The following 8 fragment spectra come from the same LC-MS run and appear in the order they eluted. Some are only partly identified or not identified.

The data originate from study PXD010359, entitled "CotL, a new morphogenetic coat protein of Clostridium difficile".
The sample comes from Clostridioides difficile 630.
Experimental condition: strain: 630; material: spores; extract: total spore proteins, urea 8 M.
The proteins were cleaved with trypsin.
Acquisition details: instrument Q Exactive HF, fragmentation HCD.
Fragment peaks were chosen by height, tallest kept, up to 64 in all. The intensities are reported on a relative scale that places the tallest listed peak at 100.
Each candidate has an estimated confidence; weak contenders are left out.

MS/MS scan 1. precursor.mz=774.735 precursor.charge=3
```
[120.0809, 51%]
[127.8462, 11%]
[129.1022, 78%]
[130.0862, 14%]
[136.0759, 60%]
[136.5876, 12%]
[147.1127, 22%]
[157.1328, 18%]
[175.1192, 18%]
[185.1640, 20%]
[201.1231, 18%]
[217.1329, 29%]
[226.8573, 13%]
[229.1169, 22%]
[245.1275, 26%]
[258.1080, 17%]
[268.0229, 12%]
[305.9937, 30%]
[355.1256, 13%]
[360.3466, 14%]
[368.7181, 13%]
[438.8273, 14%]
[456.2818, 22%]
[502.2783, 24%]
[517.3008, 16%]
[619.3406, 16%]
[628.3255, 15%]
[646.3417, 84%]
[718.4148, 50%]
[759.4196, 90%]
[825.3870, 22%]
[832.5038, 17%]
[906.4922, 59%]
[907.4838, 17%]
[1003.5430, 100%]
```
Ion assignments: 120.0809 imm(F) | 129.1022 y1-H2O | 130.0862 y1-NH3 | 136.0759 imm(Y) | 147.1127 y1 | 217.1329 int. PF-CO | 245.1275 int. PF | 258.1080 int. EQ | 456.2818 b4 | 502.2783 y8++ | 517.3008 y4 | 619.3406 b5 | 628.3255 y5-H2O | 646.3417 y5 | 718.4148 b6 | 759.4196 y6 | 906.4922 y7 | 1003.5430 y8
Sequence: VDKIYVIEENDPFIEEQIK isolated at M+1
Posterior probability: 0.98
Not ruled out: -
Source protein: Indolepyruvate oxidoreductase subunit IorA (iorA, Q181W5)

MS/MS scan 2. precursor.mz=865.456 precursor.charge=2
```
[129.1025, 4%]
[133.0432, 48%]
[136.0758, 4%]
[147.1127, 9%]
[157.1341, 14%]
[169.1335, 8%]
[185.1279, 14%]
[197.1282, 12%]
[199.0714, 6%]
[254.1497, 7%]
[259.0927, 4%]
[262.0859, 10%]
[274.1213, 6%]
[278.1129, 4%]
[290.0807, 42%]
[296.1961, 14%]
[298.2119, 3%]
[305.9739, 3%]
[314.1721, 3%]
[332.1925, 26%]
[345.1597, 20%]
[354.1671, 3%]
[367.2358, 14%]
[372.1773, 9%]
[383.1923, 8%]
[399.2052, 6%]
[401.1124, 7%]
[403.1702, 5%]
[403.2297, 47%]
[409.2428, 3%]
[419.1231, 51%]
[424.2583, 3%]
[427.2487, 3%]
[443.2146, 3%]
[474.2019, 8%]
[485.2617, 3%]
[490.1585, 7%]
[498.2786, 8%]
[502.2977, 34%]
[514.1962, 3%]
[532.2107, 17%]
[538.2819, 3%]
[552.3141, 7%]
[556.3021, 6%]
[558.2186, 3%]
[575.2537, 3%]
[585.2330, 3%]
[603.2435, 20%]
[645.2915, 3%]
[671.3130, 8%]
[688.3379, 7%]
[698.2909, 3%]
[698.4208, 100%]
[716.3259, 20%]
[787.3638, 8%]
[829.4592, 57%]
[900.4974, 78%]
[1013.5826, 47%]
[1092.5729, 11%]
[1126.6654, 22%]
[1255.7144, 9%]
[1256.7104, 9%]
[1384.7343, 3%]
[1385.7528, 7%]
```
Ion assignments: 129.1025 y1-H2O | 133.0432 imm(C(cam)) | 147.1127 y1 | 157.1341 a2 | 169.1335 int. PV-CO | 185.1279 b2 | 197.1282 int. PV | 259.0927 int. EE | 262.0859 int. C[Carbamidomethyl]E-CO | 274.1213 int. LC[Carbamidomethyl] | 290.0807 int. C[Carbamidomethyl]E | 296.1961 int. PVV | 298.2119 int. LLA | 332.1925 y3 | 345.1597 b3 | 354.1671 int. EEL-H2O | 367.2358 int. PVVA | 372.1773 int. EEL | 399.2052 int. AMPV | 401.1124 int. C[Carbamidomethyl]EE-H2O | 403.2297 y4 | 419.1231 int. C[Carbamidomethyl]EE | 424.2583 int. PVVAG | 474.2019 b4 | 485.2617 int. EELL | 502.2977 y5 | 532.2107 int. LC[Carbamidomethyl]EE | 552.3141 int. PVVAGQ | 585.2330 b5-H2O | 603.2435 b5 | 688.3379 a6 | 698.4208 y7 | 716.3259 b6 | 829.4592 y8 | 900.4974 y9 | 1013.5826 y10 | 1126.6654 y11 | 1255.7144 y12 | 1256.7104 y12 iso1
Sequence: ALC[Carbamidomethyl]EELLAMPVVAGQK isolated at M+1
Posterior probability: 0.99
Not ruled out: -
Source protein: Proline--tRNA ligase 2 (proS2, Q18CD7)

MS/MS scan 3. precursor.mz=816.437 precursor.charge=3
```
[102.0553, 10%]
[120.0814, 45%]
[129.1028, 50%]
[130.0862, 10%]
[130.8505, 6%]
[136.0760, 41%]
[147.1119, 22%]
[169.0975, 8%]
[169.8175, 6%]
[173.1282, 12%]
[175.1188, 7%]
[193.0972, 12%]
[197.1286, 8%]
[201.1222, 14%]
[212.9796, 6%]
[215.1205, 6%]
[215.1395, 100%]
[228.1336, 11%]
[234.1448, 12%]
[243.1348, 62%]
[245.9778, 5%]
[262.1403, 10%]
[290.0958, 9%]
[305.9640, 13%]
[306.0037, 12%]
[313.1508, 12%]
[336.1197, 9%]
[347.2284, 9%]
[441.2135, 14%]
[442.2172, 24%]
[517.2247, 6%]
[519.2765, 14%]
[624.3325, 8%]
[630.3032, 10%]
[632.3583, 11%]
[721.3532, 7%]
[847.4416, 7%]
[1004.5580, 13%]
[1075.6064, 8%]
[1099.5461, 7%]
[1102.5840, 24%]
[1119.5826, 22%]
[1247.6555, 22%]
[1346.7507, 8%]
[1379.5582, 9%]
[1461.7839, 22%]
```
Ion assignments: 102.0553 imm(E) | 129.1028 y1-H2O | 130.0862 y1-NH3 | 147.1119 y1 | 173.1282 int. SL-CO | 201.1222 int. SL | 215.1395 a2 | 228.1336 int. IN | 234.1448 y2 | 243.1348 b2 | 290.0958 int. SSD | 347.2284 y3 | 519.2765 y5 | 632.3583 y6 | 1004.5580 y10 | 1102.5840 y21++ | 1119.5826 y11 | 1346.7507 y13 | 1461.7839 y14
Sequence: LESSDINLIDVKDTSLALGDISK isolated at M+1
Posterior probability: 0.90
Not ruled out: -
Source protein: UDP-N-acetylmuramoyl-tripeptide--D-alanyl-D-alanine ligase (murF, Q182Y9)

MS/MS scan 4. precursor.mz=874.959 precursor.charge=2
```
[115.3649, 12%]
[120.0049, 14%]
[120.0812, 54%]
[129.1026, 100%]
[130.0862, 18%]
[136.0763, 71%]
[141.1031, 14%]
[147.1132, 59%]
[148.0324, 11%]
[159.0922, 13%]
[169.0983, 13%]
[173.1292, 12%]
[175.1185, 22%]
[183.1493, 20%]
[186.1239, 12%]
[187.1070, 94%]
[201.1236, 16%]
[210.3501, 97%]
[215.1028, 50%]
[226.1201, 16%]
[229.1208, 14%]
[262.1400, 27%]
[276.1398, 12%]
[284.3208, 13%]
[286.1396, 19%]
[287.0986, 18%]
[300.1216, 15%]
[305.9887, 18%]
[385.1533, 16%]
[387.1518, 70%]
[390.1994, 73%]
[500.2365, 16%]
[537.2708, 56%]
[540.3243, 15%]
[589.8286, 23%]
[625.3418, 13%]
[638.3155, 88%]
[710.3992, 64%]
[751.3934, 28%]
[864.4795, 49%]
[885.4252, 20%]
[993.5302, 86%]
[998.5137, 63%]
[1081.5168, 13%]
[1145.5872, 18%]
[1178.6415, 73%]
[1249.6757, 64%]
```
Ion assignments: 120.0812 imm(F) | 129.1026 y1-H2O | 130.0862 y1-NH3 | 147.1132 y1 | 187.1070 a2 | 215.1028 b2 | 262.1400 y2 | 286.1396 int. DGL | 387.1518 b4 | 390.1994 y4 | 500.2365 b5 | 537.2708 y5 | 589.8286 y10++ | 625.3418 y11++ | 638.3155 y6 | 710.3992 y13++ | 751.3934 y7 | 864.4795 y8 | 885.4252 b8 | 993.5302 y9 | 998.5137 b9 | 1178.6415 y10 | 1249.6757 y11
Sequence: DVDGLAK[Carbamidomethyl]ELITFGADK
Posterior probability: 0.75
Not ruled out: -

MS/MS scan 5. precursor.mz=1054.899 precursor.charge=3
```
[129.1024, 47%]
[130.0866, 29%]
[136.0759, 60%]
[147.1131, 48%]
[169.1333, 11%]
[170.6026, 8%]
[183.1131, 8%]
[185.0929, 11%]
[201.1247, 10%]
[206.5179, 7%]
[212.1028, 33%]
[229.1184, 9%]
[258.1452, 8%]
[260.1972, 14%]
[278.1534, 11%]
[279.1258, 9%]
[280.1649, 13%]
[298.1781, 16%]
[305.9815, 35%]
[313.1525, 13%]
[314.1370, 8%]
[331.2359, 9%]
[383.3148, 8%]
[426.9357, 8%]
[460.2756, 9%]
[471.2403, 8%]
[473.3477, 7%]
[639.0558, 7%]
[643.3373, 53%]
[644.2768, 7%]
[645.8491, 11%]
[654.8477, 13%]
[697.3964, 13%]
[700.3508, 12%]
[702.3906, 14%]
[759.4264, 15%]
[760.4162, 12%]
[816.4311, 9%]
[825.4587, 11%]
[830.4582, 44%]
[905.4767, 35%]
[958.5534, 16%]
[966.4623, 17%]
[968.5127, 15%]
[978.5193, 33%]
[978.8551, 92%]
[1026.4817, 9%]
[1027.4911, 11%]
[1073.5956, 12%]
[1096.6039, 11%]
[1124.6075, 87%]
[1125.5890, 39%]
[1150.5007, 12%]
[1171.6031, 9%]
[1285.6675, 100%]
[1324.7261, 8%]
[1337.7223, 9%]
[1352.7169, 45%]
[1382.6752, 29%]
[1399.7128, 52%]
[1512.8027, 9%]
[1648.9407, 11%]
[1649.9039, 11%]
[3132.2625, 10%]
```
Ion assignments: 129.1024 y1-H2O | 130.0866 y1-NH3 | 147.1131 y1 | 185.0929 int. PS | 201.1247 a2 | 212.1028 int. PN | 229.1184 b2 | 260.1972 y2 | 298.1781 a3 | 313.1525 int. PNT | 331.2359 y3 | 460.2756 y4 | 643.3373 y12++ | 700.3508 y13++ | 702.3906 y6 | 759.4264 y7 | 816.4311 b16-H2O++ | 825.4587 b16++ | 830.4582 y8 | 905.4767 y17++ | 958.5534 y9 | 978.5193 b19-H2O++ | 1073.5956 y10 | 1171.6031 y11-NH3 | 1285.6675 y12 | 1324.7261 a13 | 1352.7169 b13 | 1382.6752 y13-NH3 | 1399.7128 y13 | 1512.8027 y14 | 1649.9039 b16
Sequence: LDPNTGTLIRDGVPSIINPDDKAGLEEAIK isolated at M+1
Posterior probability: 0.90
Not ruled out: -
Source protein: Electron transfer flavoprotein small subunit (etfB3, Q18AQ6)

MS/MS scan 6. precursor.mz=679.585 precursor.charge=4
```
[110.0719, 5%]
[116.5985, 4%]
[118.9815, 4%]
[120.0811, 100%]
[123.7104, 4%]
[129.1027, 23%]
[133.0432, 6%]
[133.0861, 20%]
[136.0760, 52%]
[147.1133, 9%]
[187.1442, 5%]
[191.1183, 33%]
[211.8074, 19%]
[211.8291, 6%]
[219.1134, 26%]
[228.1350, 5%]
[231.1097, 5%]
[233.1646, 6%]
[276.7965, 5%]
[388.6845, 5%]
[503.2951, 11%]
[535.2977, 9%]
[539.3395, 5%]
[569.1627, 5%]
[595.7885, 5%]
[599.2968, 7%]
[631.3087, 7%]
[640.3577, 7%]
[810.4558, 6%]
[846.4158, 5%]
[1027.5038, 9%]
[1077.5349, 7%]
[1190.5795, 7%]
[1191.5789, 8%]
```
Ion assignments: 110.0719 imm(H) | 120.0811 imm(F) | 129.1027 y1-H2O | 133.0432 imm(C(cam)) | 136.0760 imm(Y) | 147.1133 y1 | 191.1183 a2 | 219.1134 b2 | 228.1350 int. LN | 503.2951 y4 | 595.7885 y9++ | 631.3087 y10++ | 640.3577 y5 | 1027.5038 y8 | 1190.5795 y9 | 1191.5789 y20++
Sequence: FALNDDDKVISAYAYC[Carbamidomethyl]NLHGLWK isolated at M+2
Posterior probability: 0.90
Not ruled out: -
Source protein: Desulfoferrodoxin (rbo, Q18A22)

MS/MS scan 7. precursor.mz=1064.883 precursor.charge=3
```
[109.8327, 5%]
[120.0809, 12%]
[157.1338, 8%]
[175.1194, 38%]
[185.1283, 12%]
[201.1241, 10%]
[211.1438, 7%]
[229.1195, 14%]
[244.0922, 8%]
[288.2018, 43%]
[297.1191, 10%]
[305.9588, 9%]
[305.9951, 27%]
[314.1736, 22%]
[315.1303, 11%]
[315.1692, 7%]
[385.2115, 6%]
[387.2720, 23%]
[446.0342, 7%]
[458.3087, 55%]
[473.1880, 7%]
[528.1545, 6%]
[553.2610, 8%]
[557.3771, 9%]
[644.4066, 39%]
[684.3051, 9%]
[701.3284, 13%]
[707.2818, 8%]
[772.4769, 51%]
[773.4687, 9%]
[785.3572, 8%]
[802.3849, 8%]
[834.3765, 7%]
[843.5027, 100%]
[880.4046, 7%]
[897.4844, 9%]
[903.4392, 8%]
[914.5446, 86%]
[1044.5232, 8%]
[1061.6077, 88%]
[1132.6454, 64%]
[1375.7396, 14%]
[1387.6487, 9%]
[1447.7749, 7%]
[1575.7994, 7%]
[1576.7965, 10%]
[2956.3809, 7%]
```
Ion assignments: 120.0809 imm(F) | 157.1338 a2 | 175.1194 y1 | 185.1283 b2 | 201.1241 int. DI-CO | 229.1195 int. DI | 244.0922 int. NE | 288.2018 y2 | 297.1191 int. EAN-H2O | 314.1736 b3 | 315.1303 int. EAN | 315.1692 int. QSV | 385.2115 b4 | 387.2720 y3 | 458.3087 y4 | 473.1880 int. EDID | 553.2610 b6-NH3 | 557.3771 y5 | 644.4066 y6 | 772.4769 y7 | 843.5027 y8 | 914.5446 y9 | 1061.6077 y10 | 1132.6454 y11 | 1375.7396 y13 | 1575.7994 y15 | 1576.7965 y15 iso1
Sequence: ALEAANM[Oxidation]TIEDIDLVEANEAFAAQSVAVIR isolated at M+2
Posterior probability: 0.80
Not ruled out: ALEAAN[Deamidated]M[Oxidation]TIEDIDLVEANEAFAAQSVAVIR isolated at M+1, 0.05
Source protein: Acetyl-CoA acetyltransferase (thlA, Q18AR0)

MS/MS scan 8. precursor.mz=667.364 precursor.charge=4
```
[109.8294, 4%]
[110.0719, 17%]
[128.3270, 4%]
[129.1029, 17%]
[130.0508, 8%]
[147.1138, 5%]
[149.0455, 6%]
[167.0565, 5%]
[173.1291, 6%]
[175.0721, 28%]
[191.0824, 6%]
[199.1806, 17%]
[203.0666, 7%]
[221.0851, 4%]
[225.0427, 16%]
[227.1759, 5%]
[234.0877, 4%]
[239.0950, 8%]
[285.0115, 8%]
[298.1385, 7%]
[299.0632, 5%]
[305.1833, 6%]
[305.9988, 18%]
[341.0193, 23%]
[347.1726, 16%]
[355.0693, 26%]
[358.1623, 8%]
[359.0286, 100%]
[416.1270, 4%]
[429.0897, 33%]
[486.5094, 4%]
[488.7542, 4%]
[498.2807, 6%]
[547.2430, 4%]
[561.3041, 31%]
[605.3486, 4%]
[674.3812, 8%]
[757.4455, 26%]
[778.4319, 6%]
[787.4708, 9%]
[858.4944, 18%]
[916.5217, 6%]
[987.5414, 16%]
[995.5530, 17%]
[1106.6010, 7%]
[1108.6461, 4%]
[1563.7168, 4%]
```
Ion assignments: 110.0719 imm(H) | 129.1029 y1-H2O | 147.1138 y1 | 175.0721 a2 | 203.0666 b2 | 298.1385 b3-H2O | 305.1833 y3 | 358.1623 int. LED | 498.2807 y9++ | 605.3486 y11++ | 757.4455 y7 | 858.4944 y8 | 995.5530 y9 | 1108.6461 y10
Sequence: DSLEDLLKEADLITLHTPLLEGTK isolated at M+2
Posterior probability: 0.90
Not ruled out: -